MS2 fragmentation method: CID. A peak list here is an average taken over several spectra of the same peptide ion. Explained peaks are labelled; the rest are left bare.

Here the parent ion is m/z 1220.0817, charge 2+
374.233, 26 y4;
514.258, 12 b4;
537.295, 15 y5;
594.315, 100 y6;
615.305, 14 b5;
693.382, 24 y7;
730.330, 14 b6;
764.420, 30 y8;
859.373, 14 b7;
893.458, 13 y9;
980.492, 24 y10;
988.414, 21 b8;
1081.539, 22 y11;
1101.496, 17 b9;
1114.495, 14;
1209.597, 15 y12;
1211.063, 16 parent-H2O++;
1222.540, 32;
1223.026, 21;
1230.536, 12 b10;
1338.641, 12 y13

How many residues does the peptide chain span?
Number of residues: 22.

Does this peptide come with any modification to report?
No.

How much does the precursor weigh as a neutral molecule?
(m/z − 1.00728) × 2 = 2438.149 Da.

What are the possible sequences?
IVDWTDEELEQTSEAVGYGAVK
Match confidence: firm

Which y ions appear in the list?
y4, y5, y6, y7, y8, y9, y10, y11, y12 and y13.

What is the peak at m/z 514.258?
The peak at m/z 514.258 comes from b4, that is, the first 4 residues (IVDW), charge 1+.